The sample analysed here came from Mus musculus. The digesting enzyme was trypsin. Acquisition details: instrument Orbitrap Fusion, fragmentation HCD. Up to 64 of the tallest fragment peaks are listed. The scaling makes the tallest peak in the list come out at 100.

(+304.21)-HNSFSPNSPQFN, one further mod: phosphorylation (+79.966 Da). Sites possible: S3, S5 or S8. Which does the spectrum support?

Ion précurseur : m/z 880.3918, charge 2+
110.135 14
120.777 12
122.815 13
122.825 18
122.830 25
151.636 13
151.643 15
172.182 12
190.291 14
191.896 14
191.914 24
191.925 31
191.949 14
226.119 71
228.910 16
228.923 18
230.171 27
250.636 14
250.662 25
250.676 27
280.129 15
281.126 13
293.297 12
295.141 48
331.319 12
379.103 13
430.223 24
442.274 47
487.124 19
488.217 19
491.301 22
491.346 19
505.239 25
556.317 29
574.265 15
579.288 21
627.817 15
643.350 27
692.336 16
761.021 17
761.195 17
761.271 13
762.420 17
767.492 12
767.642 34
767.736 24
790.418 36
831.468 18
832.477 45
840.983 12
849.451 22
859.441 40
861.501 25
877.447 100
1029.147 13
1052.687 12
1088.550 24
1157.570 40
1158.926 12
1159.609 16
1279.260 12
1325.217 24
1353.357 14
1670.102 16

b5 at 877.447 and b7 at 1088.550 can be matched with the modification on S8, but not with it on S5. Compatible with b3 at 643.350, b4 at 790.418 and b5 at 877.447: S8. Not compatible: S3. Modification site S8, peptide (+304.21)-HNSFSPNS(+79.97)PQFN.

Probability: 99%
What each peak is: 280.129 is y2, 379.103 is internal PNS(+79.97), 442.274 is b1, 488.217 is y4-NH3, 505.239 is y4, 556.317 is b2, 574.265 is y5-H3PO4, 579.288 is b8-H3PO4^2, 627.817 is b9-H3PO4^2, 643.350 is b3, 762.420 is a4, 790.418 is b4, 849.451 is a5, 859.441 is b5-H2O, 877.447 is b5, 1088.550 is b7, 1157.570 is b8-H3PO4